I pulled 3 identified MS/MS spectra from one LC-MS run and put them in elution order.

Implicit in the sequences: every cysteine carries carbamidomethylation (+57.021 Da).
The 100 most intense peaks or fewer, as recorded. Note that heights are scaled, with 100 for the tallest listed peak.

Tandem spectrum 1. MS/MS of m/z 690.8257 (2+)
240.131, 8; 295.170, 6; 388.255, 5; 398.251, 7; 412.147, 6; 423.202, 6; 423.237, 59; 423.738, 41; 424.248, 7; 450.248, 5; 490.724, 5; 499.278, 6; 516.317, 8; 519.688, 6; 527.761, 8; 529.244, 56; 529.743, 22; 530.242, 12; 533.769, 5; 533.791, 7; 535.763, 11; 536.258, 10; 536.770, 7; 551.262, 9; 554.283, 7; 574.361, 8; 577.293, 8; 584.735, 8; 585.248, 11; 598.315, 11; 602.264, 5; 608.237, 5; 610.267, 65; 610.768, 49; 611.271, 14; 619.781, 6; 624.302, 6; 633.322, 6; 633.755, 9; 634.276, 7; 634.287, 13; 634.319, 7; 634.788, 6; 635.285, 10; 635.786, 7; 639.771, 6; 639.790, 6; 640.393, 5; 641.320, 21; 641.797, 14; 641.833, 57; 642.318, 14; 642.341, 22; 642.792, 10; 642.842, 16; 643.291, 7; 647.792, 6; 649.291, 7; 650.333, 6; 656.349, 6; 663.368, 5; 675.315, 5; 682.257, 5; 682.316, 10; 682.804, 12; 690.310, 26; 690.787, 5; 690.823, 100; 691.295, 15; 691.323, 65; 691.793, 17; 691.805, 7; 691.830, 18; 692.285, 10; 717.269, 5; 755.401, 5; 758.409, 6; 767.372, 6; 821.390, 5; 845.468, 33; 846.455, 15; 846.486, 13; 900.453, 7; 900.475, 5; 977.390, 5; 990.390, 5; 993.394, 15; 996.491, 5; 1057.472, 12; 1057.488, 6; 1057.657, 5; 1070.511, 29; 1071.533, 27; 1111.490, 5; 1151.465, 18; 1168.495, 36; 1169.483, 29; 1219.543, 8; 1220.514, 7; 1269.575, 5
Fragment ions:
m/z 388.255: y3 +LQK
m/z 516.317: y4 +Q
m/z 1111.490: y9
m/z 1168.495: y10 +G
m/z 634.287: y11++ +V
m/z 608.237: b6
m/z 993.394: b9 +EQQ
m/z 499.278: y4-NH3
m/z 755.401: y6-H2O
m/z 1070.511: y10-H3PO4
m/z 1151.465: y10-NH3
m/z 535.763: y10-H3PO4++
m/z 423.237: b5-H2O
m/z 767.372: b8-H3PO4
m/z 641.833: precursor-H3PO4++
m/z 682.316: precursor-NH3++
m/z 634.788: y11++ isotope
m/z 642.341: precursor-H3PO4++ isotope
m/z 642.842: precursor-H3PO4++ 2nd isotope
Putative peptide: IVGNGS[Phospho]EQQLQK, 0.99
Mass error: -5.6 ppm

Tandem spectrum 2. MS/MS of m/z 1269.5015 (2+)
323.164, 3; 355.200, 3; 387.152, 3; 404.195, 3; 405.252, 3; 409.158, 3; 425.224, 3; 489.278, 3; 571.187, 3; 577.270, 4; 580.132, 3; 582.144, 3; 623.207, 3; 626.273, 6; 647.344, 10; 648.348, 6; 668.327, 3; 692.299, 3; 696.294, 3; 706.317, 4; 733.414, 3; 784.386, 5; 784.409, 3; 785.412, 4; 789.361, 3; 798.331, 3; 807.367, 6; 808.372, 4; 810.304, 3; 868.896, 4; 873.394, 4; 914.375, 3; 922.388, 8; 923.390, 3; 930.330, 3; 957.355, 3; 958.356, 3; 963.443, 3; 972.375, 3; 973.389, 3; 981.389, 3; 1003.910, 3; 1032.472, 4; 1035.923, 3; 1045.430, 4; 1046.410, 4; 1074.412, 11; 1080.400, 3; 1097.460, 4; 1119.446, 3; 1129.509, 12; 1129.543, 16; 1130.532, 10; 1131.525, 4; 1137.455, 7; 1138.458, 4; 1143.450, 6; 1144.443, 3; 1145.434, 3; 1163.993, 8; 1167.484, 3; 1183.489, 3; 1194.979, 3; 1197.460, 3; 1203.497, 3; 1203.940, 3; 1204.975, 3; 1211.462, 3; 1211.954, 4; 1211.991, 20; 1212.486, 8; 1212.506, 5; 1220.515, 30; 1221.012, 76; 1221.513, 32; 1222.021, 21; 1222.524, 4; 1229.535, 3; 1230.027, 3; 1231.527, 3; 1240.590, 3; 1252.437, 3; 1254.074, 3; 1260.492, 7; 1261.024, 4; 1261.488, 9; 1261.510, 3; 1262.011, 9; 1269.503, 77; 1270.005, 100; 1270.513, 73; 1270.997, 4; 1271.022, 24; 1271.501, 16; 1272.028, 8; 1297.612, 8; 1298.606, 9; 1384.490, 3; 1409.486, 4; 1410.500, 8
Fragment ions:
m/z 577.270: y4
m/z 706.317: y5 +E
m/z 807.367: y6 +T
m/z 1032.472: y8 +PQ
m/z 1129.543: y9 +P
m/z 1297.612: y11 +PA
m/z 922.388: y17++
m/z 1137.455: y21++
m/z 1074.412: b11
m/z 1409.486: b14 +S[Phospho]PA
m/z 981.389: b19++
m/z 789.361: y6-H2O
m/z 873.394: y17-H3PO4++
m/z 1035.923: y19-NH3++
m/z 1143.450: b12-H3PO4
m/z 972.375: b19-H2O++
m/z 1046.410: a11
m/z 1220.515: precursor-H3PO4++
m/z 1260.492: precursor-H2O++
m/z 1269.503: precursor++
m/z 808.372: y6 isotope
m/z 1221.012: precursor-H3PO4++ isotope
m/z 1221.513: precursor-H3PO4++ 2nd isotope
m/z 1222.021: precursor-H3PO4++ 3rd isotope
m/z 1270.005: precursor++ isotope
m/z 1270.513: precursor++ 2nd isotope
m/z 1271.022: precursor++ 3rd isotope
m/z 1298.606: y11 isotope
Putative peptide: YTGEEDGAGGHS[Phospho]PAPPQTEECLR, 0.99
Mass error: -11.1 ppm

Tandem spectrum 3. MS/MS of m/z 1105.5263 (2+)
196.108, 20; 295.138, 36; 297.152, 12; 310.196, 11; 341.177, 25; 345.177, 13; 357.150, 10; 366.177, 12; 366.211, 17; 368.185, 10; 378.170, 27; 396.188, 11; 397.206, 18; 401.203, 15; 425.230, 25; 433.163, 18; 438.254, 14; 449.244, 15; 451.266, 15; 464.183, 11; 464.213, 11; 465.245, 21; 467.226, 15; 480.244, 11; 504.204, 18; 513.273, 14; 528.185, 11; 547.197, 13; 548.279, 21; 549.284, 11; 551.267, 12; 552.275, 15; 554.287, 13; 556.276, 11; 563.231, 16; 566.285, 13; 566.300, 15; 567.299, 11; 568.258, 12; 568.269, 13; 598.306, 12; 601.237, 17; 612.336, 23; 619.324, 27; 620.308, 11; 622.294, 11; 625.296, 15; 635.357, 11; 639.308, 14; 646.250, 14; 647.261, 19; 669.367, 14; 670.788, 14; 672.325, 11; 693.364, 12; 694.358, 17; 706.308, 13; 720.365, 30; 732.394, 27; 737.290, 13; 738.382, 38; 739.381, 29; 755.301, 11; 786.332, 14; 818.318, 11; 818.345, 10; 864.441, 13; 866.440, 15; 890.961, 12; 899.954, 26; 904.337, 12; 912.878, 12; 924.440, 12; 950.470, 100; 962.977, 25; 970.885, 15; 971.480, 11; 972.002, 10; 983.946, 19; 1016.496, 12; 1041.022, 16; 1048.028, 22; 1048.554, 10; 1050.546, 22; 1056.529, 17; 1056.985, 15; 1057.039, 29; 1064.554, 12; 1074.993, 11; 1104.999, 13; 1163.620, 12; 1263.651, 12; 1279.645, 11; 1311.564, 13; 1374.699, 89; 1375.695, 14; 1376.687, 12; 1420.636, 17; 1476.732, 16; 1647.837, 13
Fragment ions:
m/z 732.394: y7
m/z 950.470: y9 +SM
m/z 1374.699: y13
m/z 738.382: y14++ +T
m/z 1647.837: y16 +TA
m/z 563.231: b6
m/z 899.954: y18-NH3++
m/z 971.480: y20-H3PO4++
m/z 297.152: b4-H3PO4
m/z 465.245: b6-H3PO4
m/z 566.300: b7-H3PO4
m/z 646.250: b7-H2O
m/z 818.345: b9-H2O
m/z 1056.529: precursor-H3PO4++
m/z 345.177: int(ATAT)
m/z 567.299: b7-H3PO4 isotope
m/z 1057.039: precursor-H3PO4++ isotope
m/z 1375.695: y13 isotope
m/z 1376.687: y13 2nd isotope
Putative peptide: AVGS[Phospho]PATATPDLVSMATTQGVR, 0.85
Mass error: -3.1 ppm

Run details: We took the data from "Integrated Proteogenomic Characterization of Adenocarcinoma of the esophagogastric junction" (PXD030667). Sample origin: Homo sapiens. The enzyme used for digestion was trypsin. The mass spectrometer used for acquisition was autoflex.